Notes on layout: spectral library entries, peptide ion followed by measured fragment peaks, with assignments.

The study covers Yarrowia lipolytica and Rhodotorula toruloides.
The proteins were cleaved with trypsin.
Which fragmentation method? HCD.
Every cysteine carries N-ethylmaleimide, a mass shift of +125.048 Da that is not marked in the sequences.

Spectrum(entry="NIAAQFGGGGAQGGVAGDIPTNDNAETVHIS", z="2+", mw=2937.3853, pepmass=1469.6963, Mz=[110.070, 122.195, 161.918, 178.319, 200.137, 228.134, 290.812, 299.170, 333.958, 356.191, 370.208, 448.896, 498.261, 556.307, 558.088, 645.338, 685.343, 756.378, 870.428, 927.433, 944.453, 985.464, 1058.492, 1072.504, 1079.481, 1099.485, 1192.562, 1280.608, 1285.607, 1297.598, 1356.646, 1357.673, 1410.675, 1411.684, 1461.215, 1461.689, 1582.726, 1641.819, 1642.802, 1653.759, 1867.887], h=[3, 3, 4, 21, 8, 13, 5, 10, 4, 10, 9, 5, 7, 8, 4, 12, 7, 8, 13, 7, 8, 9, 9, 8, 9, 6, 14, 9, 21, 100, 16, 6, 12, 13, 12, 10, 19, 13, 18, 10, 6], ion=["imm(H)", "", "", "", "a2", "b2", "", "b3", "", "y3", "b4", "", "b5", "y5", "", "b6", "y6", "y7", "y8", "b11-NH3", "b11", "y9", "", "b12", "", "y10", "", "", "b15", "y12", "b16", "", "y13", "y13 iso1", "", "", "y15", "b19", "", "y16", ""])
Chance of being right: 99%

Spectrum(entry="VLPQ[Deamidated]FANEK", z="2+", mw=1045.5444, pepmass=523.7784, Mz=[110.070, 120.080, 129.101, 130.085, 136.074, 147.112, 157.132, 175.118, 178.324, 183.111, 183.148, 185.164, 193.095, 197.128, 199.107, 201.122, 213.158, 215.138, 217.137, 226.117, 227.101, 228.133, 229.117, 244.091, 245.075, 251.149, 260.195, 316.185, 358.161, 371.231, 374.171, 390.195, 408.698, 410.238, 417.208, 417.702, 448.771, 456.205, 461.234, 462.199, 465.217, 465.706, 474.232, 500.750, 501.245, 509.319, 509.755, 514.235, 514.751, 530.260, 542.219, 559.257, 574.318, 577.298, 601.288, 608.302, 635.289, 657.363, 673.282, 687.399, 688.293, 688.405, 704.350, 706.336, 729.352, 730.354, 737.345, 760.306, 777.330, 795.410, 799.426, 803.425, 805.380, 816.437, 817.445, 819.423, 834.397, 931.474, 932.473, 933.462, 947.455], h=[3, 1, 4, 2, 2, 5, 2, 2, 3, 3, 2, 28, 1, 1, 6, 6, 10, 2, 1, 2, 7, 2, 10, 1, 2, 1, 3, 2, 3, 1, 1, 2, 1, 3, 2, 100, 1, 1, 3, 1, 2, 2, 3, 4, 5, 2, 3, 2, 3, 1, 1, 1, 5, 3, 1, 17, 1, 1, 1, 3, 2, 5, 1, 2, 2, 5, 11, 1, 2, 1, 1, 1, 2, 4, 15, 3, 53, 2, 17, 4, 1], ion=["", "imm(F)", "y1-H2O", "y1-NH3", "", "y1", "", "", "", "", "", "a2", "", "", "int. PQ[Deamidated]-CO", "", "b2", "", "", "", "int. PQ[Deamidated]", "", "", "int. NE", "", "", "", "", "", "", "int. PQ[Deamidated]F", "y3", "y7-H2O²⁺", "", "", "y7²⁺", "", "", "y4", "int. Q[Deamidated]FAN", "", "", "", "", "", "", "", "", "", "", "", "", "", "", "", "y5", "", "b6", "", "", "int. PQ[Deamidated]FANE", "", "", "", "", "", "y6", "", "", "", "", "", "", "", "", "", "y7", "", "", "", ""])
Chance of being right: 99%

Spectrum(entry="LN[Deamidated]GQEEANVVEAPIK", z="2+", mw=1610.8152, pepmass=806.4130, Mz=[129.102, 130.085, 147.112, 173.055, 178.312, 178.327, 183.148, 186.087, 190.082, 201.086, 211.144, 229.117, 241.081, 258.108, 259.092, 260.195, 267.235, 273.121, 283.104, 285.155, 286.139, 301.114, 303.166, 315.130, 339.240, 351.164, 357.249, 366.885, 367.126, 369.177, 370.125, 386.205, 395.119, 396.187, 397.172, 410.271, 412.147, 413.126, 414.198, 428.286, 430.156, 480.209, 498.219, 508.205, 513.266, 515.249, 525.231, 526.212, 539.320, 541.191, 542.182, 543.240, 557.329, 559.198, 592.775, 627.265, 630.236, 637.252, 639.928, 644.284, 654.271, 654.844, 656.397, 663.845, 666.379, 672.280, 692.360, 741.360, 743.320, 744.279, 749.872, 755.464, 788.404, 797.403, 797.900, 825.342, 826.319, 840.342, 843.343, 857.367, 869.507, 911.404, 928.438, 938.412, 939.402, 940.544, 956.433, 1051.578, 1055.493, 1069.584, 1142.488, 1180.615, 1181.587, 1184.540, 1198.627, 1255.575, 1309.656, 1326.697, 1383.709, 1498.733], h=[7, 6, 24, 3, 5, 6, 8, 8, 7, 4, 5, 10, 4, 8, 3, 5, 3, 3, 7, 11, 6, 33, 16, 4, 3, 4, 95, 3, 4, 7, 4, 4, 4, 9, 11, 3, 6, 4, 17, 73, 14, 4, 5, 4, 5, 4, 10, 5, 5, 6, 4, 17, 45, 10, 5, 5, 7, 3, 3, 6, 10, 23, 64, 5, 4, 12, 3, 11, 11, 5, 19, 29, 5, 23, 24, 4, 8, 4, 9, 10, 53, 5, 4, 6, 10, 93, 27, 6, 12, 83, 7, 8, 4, 16, 100, 24, 8, 11, 17, 15], ion=["y1-H2O", "y1-NH3", "y1", "int. N[Deamidated]G", "", "", "int. PI-CO", "int. GQ", "", "int. EA", "int. PI", "b2", "int. EE-H2O", "int. QE", "int. EE", "y2", "", "", "", "int. ANV", "b3", "int. N[Deamidated]GQ", "", "int. GQE", "y3-H2O", "", "y3", "", "", "", "", "a4", "", "b4-H2O", "b4-NH3", "", "", "", "b4", "y4", "int. N[Deamidated]GQE", "", "", "", "", "", "b5-H2O", "b5-NH3", "y5-H2O", "", "", "b5", "y5", "", "", "", "", "", "", "a6", "b6-H2O", "y12-H2O²⁺", "y6", "y12²⁺", "", "b6", "y13²⁺", "y14-NH3²⁺", "b7", "", "y14²⁺", "y7", "", "prec-H2O²⁺", "prec-NH3²⁺", "", "", "b8-NH3", "", "b8", "y8", "", "a9", "b9-H2O", "b9-NH3", "y9", "b9", "y10-H2O", "b10", "y10", "", "y11-H2O", "", "b11", "y11", "b12", "y12-NH3", "y12", "y13", "y14"])
Chance of being right: 99%

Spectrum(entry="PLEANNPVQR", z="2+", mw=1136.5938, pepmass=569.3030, Mz=[169.097, 175.119, 178.312, 178.327, 183.149, 211.144, 215.139, 240.135, 243.135, 286.150, 290.152, 303.177, 312.192, 325.224, 340.187, 353.218, 382.689, 402.245, 411.224, 438.200, 456.203, 480.238, 482.274, 499.299, 508.238, 515.239, 520.779, 523.757, 525.268, 551.268, 552.277, 560.297, 560.791, 577.269, 594.290, 596.316, 613.342, 622.285, 639.311, 692.497, 710.353, 727.385, 783.818, 798.421, 835.435, 852.456, 909.454, 910.434, 927.464, 963.485, 1040.546, 1040.799], h=[2, 7, 2, 2, 57, 33, 2, 4, 3, 1, 1, 6, 2, 2, 19, 3, 1, 2, 7, 2, 1, 2, 2, 34, 3, 1, 2, 3, 4, 2, 3, 6, 6, 2, 2, 1, 15, 5, 5, 1, 1, 26, 1, 48, 2, 1, 7, 4, 100, 1, 35, 1], ion=["", "y1", "", "", "a2", "b2", "int. LE-CO", "", "int. LE", "y2-NH3", "", "y2", "a3", "", "b3", "", "", "y3", "b4", "", "", "", "y4-NH3", "y4", "b5-NH3", "", "y9²⁺", "", "b5", "", "", "prec-H2O²⁺", "prec-NH3²⁺", "", "", "y5-NH3", "y5", "b6-NH3", "b6", "", "y6-NH3", "y6", "", "y7", "b8", "", "y8-H2O", "y8-NH3", "y8", "b9", "y9", ""])
Chance of being right: 99%